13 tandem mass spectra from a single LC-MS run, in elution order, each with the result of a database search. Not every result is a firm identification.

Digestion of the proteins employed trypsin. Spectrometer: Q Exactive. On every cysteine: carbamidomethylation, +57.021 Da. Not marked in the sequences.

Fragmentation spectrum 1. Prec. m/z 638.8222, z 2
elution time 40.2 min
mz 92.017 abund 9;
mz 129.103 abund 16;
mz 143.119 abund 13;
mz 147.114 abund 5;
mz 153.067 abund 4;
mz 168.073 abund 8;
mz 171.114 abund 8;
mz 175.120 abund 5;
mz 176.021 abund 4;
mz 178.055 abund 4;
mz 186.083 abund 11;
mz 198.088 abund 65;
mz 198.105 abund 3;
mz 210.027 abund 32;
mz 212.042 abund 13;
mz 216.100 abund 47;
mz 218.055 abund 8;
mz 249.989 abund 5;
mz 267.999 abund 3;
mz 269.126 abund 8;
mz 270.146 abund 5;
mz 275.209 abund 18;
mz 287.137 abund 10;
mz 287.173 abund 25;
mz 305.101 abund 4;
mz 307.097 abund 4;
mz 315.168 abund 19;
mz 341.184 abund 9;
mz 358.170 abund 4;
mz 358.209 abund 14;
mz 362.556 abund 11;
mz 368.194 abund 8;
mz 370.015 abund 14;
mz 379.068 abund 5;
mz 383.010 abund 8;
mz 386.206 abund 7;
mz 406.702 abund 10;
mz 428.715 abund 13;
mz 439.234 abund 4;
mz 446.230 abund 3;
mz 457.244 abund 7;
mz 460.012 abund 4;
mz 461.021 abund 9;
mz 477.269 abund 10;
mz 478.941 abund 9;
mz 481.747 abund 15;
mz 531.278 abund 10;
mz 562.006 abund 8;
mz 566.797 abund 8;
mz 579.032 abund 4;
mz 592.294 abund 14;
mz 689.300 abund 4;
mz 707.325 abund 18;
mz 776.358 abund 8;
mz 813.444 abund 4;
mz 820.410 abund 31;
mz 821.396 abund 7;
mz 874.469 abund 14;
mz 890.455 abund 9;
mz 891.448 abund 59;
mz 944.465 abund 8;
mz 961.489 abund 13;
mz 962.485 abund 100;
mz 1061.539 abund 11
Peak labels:
147.114 → y1
275.209 → y2
477.269 → y4
592.294 → y5
707.325 → y6
820.410 → y7
891.448 → y8
446.230 → y8++
962.485 → y9
481.747 → y9++
531.278 → y10++
566.797 → y11++
216.100 → b3
315.168 → b4
386.206 → b5
457.244 → b6
129.103 → y1-H2O
944.465 → y9-H2O
198.088 → b3-H2O
368.194 → b5-H2O
439.234 → b6-H2O
287.173 → a4
358.209 → a5
143.119 → internal AV-CO
171.114 → internal AV
Match: GSAVAALN[+0.9840]DSDKK (prob. 0.99)
Formula: C52H89N15O22
Intensity explained: 63%
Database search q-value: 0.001

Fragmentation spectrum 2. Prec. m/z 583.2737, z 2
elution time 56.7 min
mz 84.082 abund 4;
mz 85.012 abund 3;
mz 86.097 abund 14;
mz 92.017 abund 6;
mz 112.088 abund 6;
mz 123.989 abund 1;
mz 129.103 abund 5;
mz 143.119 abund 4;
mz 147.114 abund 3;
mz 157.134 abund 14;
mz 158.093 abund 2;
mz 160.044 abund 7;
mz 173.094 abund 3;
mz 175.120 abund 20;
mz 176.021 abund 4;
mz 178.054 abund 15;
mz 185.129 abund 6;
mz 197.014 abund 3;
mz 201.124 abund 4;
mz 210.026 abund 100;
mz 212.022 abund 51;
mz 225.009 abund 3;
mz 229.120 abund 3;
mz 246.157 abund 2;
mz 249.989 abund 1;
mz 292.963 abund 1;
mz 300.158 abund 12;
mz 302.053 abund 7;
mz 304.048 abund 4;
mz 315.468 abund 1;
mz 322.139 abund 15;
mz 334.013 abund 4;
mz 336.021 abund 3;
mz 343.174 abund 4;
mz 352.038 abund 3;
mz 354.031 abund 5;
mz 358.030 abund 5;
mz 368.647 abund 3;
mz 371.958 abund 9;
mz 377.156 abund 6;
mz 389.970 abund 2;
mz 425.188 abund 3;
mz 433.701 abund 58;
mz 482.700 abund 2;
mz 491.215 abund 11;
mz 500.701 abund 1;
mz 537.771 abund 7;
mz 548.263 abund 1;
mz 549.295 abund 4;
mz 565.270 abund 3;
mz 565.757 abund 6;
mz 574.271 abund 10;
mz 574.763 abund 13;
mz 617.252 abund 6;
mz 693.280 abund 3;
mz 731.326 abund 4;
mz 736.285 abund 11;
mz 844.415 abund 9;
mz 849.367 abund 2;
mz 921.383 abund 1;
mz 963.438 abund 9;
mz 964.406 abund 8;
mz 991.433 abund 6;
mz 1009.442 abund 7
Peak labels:
175.120 → y1
246.157 → y2
731.326 → y6
844.415 → y7
491.215 → y8++
185.129 → b2
322.139 → b3
991.433 → b9
158.093 → y1-NH3
343.174 → y3-NH3
617.252 → y5-NH3
964.406 → y8-NH3
482.700 → y8-NH3++
157.134 → a2
963.438 → a9
574.271 → precursor-H2O++
574.763 → precursor-NH3++
86.097 → L/I immonium
112.088 → R-NH3 immonium
Match: ALDLPNCNAR and a sodium ion in place of a proton (+21.982 Da), position not fixed by the fragments (prob. 0.90)

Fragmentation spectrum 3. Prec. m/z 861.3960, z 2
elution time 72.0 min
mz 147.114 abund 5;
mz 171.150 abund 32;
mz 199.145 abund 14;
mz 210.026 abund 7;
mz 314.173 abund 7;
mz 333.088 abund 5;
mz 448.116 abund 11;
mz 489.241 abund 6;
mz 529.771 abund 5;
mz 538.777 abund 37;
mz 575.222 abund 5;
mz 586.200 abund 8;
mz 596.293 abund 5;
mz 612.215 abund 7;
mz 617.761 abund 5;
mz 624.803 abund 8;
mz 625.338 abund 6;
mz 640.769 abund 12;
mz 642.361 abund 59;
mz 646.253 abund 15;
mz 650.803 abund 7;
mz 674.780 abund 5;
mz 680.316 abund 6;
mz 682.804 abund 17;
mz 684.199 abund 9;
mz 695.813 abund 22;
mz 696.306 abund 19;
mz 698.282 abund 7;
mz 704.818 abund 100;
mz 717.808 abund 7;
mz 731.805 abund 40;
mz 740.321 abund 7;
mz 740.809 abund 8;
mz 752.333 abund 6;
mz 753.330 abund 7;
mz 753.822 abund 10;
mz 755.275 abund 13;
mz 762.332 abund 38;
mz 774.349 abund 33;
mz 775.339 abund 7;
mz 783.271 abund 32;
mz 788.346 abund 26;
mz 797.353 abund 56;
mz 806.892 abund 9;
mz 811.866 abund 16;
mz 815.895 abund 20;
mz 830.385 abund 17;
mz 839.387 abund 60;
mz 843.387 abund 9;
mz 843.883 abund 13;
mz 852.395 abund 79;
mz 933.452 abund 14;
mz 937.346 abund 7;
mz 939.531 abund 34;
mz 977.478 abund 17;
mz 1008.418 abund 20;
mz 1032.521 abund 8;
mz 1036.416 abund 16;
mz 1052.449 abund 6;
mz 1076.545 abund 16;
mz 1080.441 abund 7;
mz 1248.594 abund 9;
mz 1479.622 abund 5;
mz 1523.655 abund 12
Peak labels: none made
Match: unassigned

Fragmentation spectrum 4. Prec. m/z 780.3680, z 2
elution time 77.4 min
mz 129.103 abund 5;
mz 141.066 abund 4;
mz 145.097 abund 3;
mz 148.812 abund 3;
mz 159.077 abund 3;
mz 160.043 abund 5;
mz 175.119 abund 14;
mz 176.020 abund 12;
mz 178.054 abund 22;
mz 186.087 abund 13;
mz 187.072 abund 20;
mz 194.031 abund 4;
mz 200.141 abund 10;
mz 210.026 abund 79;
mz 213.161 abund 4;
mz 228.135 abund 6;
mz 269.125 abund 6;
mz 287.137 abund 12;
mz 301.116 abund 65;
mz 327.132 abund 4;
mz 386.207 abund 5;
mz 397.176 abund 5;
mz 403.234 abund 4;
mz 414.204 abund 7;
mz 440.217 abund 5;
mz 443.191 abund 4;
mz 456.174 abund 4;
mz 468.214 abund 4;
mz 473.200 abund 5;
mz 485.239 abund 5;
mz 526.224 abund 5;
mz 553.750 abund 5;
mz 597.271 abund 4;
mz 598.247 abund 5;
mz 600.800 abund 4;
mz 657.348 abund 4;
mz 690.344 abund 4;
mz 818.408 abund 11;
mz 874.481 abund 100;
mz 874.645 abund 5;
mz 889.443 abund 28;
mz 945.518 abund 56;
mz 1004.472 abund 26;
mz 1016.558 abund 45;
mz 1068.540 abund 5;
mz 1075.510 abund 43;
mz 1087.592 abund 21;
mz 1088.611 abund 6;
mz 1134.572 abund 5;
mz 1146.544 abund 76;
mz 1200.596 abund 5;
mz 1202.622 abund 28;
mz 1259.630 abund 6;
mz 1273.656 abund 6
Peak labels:
175.119 → y1
403.234 → y3
690.344 → y6
818.408 → y7
889.443 → y8
1004.472 → y9
1075.510 → y10
1146.544 → y11
1259.630 → y12
186.087 → b2
301.116 → b3
414.204 → b4
485.239 → b5
386.207 → y3-NH3
397.176 → b4-NH3
468.214 → b5-NH3
Match: NAN[+0.9840]IAADAQATDIDR (prob. 0.75); else N[+0.9840]ANIAADAQATDIDR (prob. 0.20)

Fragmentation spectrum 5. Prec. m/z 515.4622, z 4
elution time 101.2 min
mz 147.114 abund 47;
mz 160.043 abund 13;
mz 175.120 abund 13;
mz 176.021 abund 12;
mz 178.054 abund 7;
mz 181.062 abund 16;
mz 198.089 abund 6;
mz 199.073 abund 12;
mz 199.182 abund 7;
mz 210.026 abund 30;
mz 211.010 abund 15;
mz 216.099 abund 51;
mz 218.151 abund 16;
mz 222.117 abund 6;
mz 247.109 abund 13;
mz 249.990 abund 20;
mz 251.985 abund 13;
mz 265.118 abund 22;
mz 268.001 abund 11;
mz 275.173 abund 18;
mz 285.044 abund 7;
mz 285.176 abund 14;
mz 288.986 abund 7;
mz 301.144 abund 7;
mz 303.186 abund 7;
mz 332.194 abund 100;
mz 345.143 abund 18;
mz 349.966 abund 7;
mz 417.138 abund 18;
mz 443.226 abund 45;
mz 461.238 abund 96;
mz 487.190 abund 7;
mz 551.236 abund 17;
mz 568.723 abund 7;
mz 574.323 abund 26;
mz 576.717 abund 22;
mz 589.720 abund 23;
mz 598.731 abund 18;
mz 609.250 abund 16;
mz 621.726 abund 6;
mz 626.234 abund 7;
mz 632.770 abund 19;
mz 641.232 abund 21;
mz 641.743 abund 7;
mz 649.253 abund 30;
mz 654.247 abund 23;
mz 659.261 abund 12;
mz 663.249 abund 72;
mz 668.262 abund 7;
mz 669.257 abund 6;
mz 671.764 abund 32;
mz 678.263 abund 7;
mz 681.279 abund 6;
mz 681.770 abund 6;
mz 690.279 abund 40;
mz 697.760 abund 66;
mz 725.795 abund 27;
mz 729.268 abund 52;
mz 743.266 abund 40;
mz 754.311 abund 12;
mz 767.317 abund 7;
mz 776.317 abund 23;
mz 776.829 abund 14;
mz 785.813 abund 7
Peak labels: none made
Match: no peptide assigned

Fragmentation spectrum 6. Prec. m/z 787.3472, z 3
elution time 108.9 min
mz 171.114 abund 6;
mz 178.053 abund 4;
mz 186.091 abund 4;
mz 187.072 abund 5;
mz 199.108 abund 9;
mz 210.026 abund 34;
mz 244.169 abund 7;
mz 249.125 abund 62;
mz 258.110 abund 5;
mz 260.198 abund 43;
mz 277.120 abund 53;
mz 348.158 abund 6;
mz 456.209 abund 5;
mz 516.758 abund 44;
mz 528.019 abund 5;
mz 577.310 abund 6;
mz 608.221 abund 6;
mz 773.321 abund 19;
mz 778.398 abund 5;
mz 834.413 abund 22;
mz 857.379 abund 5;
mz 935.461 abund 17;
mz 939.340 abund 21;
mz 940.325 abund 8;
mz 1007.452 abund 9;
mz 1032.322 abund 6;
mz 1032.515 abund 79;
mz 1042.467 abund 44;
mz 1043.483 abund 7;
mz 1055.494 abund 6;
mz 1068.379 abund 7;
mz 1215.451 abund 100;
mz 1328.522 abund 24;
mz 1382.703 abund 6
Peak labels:
260.198 → y2
577.310 → y5
834.413 → y7
935.461 → y8
1032.515 → y9
516.758 → y9++
857.379 → y15++
1042.467 → y19++
277.120 → b2
348.158 → b3
1215.451 → b11
1328.522 → b12
249.125 → a2
171.114 → internal PT-CO
187.072 → internal GE
199.108 → internal PT
258.110 → internal EQ
456.209 → internal PTEQ
Match: FEAGELDSNDDIPTEQMADLK plus a sodium ion in place of a proton (+21.982 Da), site not determined (prob. 0.40); else none of these (prob. 0.60)

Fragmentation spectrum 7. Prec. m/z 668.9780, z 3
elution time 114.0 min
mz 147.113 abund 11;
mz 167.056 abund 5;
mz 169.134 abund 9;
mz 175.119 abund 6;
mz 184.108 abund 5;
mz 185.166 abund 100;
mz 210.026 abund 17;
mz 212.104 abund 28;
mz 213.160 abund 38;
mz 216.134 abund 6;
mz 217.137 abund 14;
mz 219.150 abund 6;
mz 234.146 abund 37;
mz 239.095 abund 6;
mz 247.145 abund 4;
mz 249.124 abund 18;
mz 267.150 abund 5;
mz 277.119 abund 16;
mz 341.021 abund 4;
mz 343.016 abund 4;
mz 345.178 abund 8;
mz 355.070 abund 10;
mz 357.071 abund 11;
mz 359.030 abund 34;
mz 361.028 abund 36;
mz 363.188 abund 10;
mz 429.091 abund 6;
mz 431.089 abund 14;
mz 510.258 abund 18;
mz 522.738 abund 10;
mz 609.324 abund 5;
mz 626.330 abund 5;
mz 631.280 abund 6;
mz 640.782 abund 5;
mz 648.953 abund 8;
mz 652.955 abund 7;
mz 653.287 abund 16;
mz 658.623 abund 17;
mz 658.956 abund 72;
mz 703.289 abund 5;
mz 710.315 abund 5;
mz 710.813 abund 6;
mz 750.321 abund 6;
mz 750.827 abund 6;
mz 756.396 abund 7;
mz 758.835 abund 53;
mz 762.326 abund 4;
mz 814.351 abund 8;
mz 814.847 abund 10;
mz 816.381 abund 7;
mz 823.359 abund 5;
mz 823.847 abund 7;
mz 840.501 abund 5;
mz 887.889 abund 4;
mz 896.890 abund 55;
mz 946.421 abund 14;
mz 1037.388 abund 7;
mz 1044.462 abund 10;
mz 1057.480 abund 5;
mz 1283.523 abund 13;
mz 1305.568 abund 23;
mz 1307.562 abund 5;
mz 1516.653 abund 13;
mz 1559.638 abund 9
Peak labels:
147.113 → y1
234.146 → y2
363.188 → y3
510.258 → y4
609.324 → y5
756.396 → y6
1057.480 → y9
1305.568 → y11
653.287 → y11++
710.315 → y12++
1516.653 → y13
758.835 → y13++
823.359 → y14++
896.890 → y15++
946.421 → y16++
213.160 → b2
216.134 → y2-H2O
345.178 → y3-H2O
750.321 → y13-NH3++
814.351 → y14-H2O++
814.847 → y14-NH3++
887.889 → y15-H2O++
185.166 → a2
184.108 → internal PN-CO
212.104 → internal PN
219.150 → internal VF-CO
247.145 → internal VF
249.124 → internal FE-CO
277.119 → internal FE
710.813 → y12++ 13C
750.827 → y13-NH3++ 13C
Match: IVFEPNPEGEDFVFESK and a sodium ion in place of a proton (+21.982 Da), position not fixed by the fragments (prob. 0.45); else LVFEPNPEGEDFVFESK with a sodium ion in place of a proton (+21.982 Da); the site is not settled (prob. 0.45)

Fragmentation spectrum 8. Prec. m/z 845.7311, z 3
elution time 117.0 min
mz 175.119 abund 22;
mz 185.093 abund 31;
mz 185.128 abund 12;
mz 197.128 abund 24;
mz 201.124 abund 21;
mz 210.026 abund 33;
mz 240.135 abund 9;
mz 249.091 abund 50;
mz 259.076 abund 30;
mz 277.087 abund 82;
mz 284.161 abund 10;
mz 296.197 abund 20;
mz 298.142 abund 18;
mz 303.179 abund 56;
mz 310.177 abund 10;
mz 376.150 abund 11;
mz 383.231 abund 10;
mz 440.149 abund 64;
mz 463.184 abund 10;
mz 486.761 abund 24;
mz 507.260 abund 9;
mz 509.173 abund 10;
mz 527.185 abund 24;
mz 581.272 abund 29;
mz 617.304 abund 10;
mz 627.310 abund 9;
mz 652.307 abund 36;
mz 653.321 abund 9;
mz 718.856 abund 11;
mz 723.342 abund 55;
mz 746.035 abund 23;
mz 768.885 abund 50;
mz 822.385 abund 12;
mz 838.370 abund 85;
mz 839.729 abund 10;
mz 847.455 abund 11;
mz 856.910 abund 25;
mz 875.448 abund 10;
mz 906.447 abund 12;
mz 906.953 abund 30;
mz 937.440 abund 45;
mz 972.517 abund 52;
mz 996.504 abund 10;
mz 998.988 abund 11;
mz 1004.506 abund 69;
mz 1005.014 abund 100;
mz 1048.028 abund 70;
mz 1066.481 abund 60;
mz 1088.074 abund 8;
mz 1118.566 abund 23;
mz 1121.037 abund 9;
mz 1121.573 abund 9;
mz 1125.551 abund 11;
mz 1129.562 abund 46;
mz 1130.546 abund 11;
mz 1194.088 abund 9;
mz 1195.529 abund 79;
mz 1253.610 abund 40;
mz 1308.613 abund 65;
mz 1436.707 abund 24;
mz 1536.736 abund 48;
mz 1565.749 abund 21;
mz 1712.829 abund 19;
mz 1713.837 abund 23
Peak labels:
175.119 → y1
303.179 → y3
581.272 → y5
652.307 → y6
723.342 → y7
838.370 → y8
937.440 → y9
1066.481 → y10
1195.529 → y11
1308.613 → y12
1436.707 → y13
718.856 → y13++
1565.749 → y14
1712.829 → y15
856.910 → y15++
906.447 → y16++
1004.506 → y18++
1048.028 → y19++
1129.562 → y20++
1194.088 → y21++
277.087 → b2
440.149 → b3
527.185 → b4
822.385 → b7
1121.037 → y20-NH3++
259.076 → b2-H2O
376.150 → b3-CH4SO
463.184 → b4-CH4SO
509.173 → b4-H2O
249.091 → a2
839.729 → precursor-NH3+++
185.093 → internal SP
197.128 → internal PV
284.161 → internal SPV
296.197 → internal PVV
383.231 → internal SPVV
906.953 → y16++ 13C
1005.014 → y18++ 13C
1713.837 → y15 13C
Match: M[+15.9949]EYSPVVFEKLEEVDAAYDAGR picked at isotope +1 (prob. 0.99)
Formula: C112H168N26O39S
Intensity explained: 74%
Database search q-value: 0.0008

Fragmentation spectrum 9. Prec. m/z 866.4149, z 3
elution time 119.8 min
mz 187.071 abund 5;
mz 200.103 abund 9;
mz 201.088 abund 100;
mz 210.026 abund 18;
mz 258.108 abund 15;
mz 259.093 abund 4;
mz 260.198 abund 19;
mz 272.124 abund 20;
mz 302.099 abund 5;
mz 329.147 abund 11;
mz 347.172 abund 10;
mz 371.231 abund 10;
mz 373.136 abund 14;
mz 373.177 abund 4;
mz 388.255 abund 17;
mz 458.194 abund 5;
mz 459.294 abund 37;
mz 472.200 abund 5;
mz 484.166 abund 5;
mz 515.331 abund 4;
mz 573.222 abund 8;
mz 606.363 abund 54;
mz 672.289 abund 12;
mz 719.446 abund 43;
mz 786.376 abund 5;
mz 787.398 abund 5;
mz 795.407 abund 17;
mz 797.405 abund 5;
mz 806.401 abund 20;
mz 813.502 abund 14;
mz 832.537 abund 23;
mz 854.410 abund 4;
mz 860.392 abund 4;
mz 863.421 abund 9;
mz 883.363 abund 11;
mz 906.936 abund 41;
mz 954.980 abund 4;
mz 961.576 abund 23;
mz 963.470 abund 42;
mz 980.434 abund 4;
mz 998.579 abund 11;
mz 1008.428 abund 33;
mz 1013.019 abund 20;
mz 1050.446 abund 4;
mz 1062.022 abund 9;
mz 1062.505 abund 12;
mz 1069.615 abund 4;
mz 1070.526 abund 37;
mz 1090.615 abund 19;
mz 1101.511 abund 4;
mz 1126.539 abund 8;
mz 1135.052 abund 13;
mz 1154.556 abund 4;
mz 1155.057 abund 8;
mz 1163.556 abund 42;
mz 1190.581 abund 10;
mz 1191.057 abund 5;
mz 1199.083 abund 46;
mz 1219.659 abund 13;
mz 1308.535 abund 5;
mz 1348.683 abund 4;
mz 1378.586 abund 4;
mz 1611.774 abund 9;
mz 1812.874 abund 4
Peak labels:
260.198 → y2
388.255 → y3
459.294 → y4
606.363 → y5
719.446 → y6
832.537 → y7
961.576 → y8
1090.615 → y9
1219.659 → y10
1611.774 → y14
806.401 → y14++
863.421 → y15++
1812.874 → y16
906.936 → y16++
963.470 → y17++
1013.019 → y18++
1070.526 → y19++
1135.052 → y20++
1163.556 → y21++
1199.083 → y22++
201.088 → b2
272.124 → b3
329.147 → b4
458.194 → b5
573.222 → b6
672.289 → b7
1378.586 → b14
371.231 → y3-NH3
797.405 → y14-H2O++
854.410 → y15-H2O++
954.980 → y17-NH3++
1062.022 → y19-NH3++
1126.539 → y20-NH3++
1154.556 → y21-H2O++
1155.057 → y21-NH3++
1190.581 → y22-NH3++
187.071 → internal GE
200.103 → internal AQ
258.108 → internal EAG
259.093 → internal EE
302.099 → internal GED
347.172 → internal FAQ
373.136 → internal AGED
Match: AEAGEDVLSNPGSEEEEILFAQIK + a sodium ion in place of a proton (+21.982 Da) (site open) (prob. 0.90)

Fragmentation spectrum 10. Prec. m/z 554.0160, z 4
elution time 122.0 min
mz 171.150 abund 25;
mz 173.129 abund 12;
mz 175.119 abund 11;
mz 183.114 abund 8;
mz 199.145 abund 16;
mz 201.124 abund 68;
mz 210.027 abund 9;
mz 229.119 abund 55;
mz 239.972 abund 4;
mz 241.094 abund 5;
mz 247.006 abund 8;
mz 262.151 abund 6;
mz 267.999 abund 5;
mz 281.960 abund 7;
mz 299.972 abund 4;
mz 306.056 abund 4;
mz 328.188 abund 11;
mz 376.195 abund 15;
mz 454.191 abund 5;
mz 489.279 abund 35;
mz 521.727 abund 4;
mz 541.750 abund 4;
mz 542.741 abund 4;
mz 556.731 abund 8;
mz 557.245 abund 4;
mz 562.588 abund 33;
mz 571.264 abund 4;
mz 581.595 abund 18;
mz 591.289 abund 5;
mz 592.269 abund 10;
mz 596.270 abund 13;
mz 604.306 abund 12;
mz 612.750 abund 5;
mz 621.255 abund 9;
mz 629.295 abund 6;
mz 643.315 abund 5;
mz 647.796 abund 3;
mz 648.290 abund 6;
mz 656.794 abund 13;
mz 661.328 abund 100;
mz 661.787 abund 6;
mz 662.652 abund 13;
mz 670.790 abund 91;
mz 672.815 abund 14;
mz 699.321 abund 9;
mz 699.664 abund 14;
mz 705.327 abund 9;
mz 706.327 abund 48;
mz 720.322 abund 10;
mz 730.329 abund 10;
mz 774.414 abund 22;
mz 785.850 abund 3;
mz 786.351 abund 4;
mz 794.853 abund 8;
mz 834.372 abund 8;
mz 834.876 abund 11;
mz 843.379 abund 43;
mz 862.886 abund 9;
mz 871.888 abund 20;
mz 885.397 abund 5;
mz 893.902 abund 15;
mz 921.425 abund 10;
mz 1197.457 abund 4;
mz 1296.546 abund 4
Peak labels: none made
Match: not identified

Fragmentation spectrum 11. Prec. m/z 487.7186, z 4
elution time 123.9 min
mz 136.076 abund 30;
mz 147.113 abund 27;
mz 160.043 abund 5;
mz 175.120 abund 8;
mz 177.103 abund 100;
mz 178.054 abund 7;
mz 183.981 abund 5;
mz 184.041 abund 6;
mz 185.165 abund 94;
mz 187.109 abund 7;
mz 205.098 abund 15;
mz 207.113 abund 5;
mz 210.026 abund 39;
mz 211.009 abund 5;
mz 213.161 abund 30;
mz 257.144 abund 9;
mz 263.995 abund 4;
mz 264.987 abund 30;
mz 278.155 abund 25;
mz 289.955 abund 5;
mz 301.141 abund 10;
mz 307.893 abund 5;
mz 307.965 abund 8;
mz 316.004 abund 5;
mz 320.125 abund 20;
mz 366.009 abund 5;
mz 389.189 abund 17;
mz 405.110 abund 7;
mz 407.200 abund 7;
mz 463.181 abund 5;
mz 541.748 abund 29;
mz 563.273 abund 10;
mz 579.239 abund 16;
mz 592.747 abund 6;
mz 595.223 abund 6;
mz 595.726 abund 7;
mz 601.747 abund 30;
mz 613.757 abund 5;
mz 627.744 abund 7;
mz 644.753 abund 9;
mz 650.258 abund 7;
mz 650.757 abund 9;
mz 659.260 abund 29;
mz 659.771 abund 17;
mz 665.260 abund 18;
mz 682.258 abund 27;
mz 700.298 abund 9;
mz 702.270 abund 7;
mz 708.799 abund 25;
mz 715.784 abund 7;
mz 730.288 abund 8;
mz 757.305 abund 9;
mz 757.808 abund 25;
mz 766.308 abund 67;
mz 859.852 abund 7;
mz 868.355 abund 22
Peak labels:
147.113 → y1
278.155 → y2
407.200 → y3
682.258 → y5
659.260 → y11++
708.799 → y12++
766.308 → y13++
868.355 → y15++
213.161 → b2
389.189 → y3-H2O
650.258 → y11-H2O++
650.757 → y11-NH3++
757.305 → y13-H2O++
757.808 → y13-NH3++
859.852 → y15-NH3++
185.165 → a2
177.103 → internal GF-CO
205.098 → internal GF
320.125 → internal GFD
405.110 → internal CDE
Match: LVGFDVDIANALCDEMK, carrying a calcium ion in place of two protons (+37.947 Da) at an undetermined site (prob. 0.90)

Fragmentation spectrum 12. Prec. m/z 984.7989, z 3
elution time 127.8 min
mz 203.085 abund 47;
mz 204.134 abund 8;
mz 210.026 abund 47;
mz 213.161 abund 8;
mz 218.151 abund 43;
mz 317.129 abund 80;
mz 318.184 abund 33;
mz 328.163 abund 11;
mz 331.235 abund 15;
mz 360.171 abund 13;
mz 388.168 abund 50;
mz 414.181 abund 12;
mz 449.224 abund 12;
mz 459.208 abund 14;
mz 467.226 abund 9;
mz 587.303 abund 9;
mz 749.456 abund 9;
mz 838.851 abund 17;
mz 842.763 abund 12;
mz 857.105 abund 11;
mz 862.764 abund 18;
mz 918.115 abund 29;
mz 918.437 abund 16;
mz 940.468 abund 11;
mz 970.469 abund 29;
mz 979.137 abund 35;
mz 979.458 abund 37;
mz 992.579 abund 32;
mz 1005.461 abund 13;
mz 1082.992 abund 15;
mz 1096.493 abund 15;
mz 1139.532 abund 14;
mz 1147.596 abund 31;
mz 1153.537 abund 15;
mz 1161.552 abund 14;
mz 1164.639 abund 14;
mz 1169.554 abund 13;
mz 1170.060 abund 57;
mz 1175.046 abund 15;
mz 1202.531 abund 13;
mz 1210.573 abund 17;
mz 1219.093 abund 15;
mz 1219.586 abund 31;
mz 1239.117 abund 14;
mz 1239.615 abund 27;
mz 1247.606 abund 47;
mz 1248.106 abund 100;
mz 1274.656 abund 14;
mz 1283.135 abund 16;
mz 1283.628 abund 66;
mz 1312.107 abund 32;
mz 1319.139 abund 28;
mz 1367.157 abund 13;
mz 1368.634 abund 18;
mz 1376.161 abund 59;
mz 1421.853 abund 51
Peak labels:
218.151 → y2
331.235 → y3
749.456 → y7
992.579 → y9
1164.639 → y11
1169.554 → y21++
1219.093 → y22++
1247.606 → y23++
1283.135 → y24++
203.085 → b2
317.129 → b3
388.168 → b4
459.208 → b5
1147.596 → y11-NH3
1210.573 → y22-NH3++
1367.157 → y26-NH3++
360.171 → a4
979.137 → precursor-NH3+++
1219.586 → y22++ 13C
1248.106 → y23++ 13C
Match: AMNAAGVTEVMYEGVNIGDKDFSALIAK plus a calcium ion in place of two protons (+37.947 Da), site not determined (prob. 0.40); else none of these (prob. 0.60)

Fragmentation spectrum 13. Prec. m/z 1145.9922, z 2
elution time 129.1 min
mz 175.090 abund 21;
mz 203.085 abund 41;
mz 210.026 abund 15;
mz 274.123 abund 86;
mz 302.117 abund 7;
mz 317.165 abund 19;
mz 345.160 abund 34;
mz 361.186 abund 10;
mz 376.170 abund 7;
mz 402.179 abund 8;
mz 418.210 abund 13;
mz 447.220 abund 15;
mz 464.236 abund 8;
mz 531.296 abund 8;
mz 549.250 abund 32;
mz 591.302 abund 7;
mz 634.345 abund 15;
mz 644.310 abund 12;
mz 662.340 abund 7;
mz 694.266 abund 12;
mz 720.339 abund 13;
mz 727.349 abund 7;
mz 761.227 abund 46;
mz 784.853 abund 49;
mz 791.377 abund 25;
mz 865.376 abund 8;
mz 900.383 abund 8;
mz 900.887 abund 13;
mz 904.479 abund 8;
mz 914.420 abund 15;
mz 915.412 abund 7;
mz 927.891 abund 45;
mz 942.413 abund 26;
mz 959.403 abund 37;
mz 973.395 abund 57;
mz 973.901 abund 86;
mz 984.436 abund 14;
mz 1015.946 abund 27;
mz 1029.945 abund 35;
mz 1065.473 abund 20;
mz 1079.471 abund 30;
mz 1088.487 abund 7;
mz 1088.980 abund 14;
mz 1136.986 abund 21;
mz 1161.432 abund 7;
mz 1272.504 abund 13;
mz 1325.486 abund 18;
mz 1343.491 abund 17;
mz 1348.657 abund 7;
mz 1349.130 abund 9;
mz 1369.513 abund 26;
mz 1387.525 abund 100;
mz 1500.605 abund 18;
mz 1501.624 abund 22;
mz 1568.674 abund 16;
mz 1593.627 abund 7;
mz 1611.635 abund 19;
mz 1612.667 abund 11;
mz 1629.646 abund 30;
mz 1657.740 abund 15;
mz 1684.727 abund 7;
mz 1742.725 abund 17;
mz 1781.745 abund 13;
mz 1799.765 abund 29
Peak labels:
1161.432 → y10
1387.525 → y12
1500.605 → y13
1629.646 → y14
1742.725 → y15
1799.765 → y16
203.085 → b2
274.123 → b3
345.160 → b4
549.250 → b6
662.340 → b7
791.377 → b8
1369.513 → y12-H2O
1611.635 → y14-H2O
1781.745 → y16-H2O
175.090 → a2
317.165 → a4
1136.986 → precursor-H2O++
Match: AMAAFGIEIPETLADCGCIVD, carrying a potassium ion in place of a proton (+37.956 Da) at an undetermined site (prob. 0.90)